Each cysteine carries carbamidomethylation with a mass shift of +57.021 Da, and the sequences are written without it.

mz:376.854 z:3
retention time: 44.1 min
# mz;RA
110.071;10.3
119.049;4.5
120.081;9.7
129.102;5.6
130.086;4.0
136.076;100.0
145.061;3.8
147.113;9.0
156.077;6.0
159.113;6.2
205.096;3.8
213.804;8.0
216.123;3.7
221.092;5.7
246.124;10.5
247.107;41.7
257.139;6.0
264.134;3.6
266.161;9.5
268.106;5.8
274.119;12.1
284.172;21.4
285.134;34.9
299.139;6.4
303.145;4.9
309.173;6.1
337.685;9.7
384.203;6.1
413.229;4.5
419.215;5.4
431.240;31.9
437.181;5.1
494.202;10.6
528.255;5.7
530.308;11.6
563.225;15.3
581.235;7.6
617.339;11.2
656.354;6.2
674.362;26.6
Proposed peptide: QYYGSVFHK (confidence 99%)
Formula: C54H73N13O14; Theoretical neutral mass: 1127.5400 Da; Explained intensity: 76%; Backbone bonds with an ion: 7 of 8; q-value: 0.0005; Order not shown by the fragments: Q1-Y2
Peak assignments:
147.113 y1 +K
284.172 y2 +H
431.240 y3 +F
216.123 y3(2+)
530.308 y4 +V
617.339 y5 +S
309.173 y5(2+)
674.362 y6 +G
337.685 y6(2+)
419.215 y7(2+) +Y
129.102 y1-H2O
130.086 y1-NH3
266.161 y2-H2O
413.229 y3-H2O
656.354 y6-H2O
274.119 b2-H2O
437.181 b3-H2O
494.202 b4-H2O
581.235 b5-H2O
264.134 a2
145.061 internal-GS
221.092 internal-YG
257.139 internal-FH-CO
285.134 internal-FH
384.203 internal-VFH
110.071 imm(H)
120.081 imm(F)
136.076 imm(Y)

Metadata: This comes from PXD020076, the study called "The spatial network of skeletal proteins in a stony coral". Sample from Stylophora pistillata. Conditions of this sample: material: skeleton (cleaned skeletal powder); treatment: BS3 cross-linking; extract: EDTA-soluble skeletal organic matrix. Protein digestion was performed with trypsin. Note that the instrument was Q Exactive HF.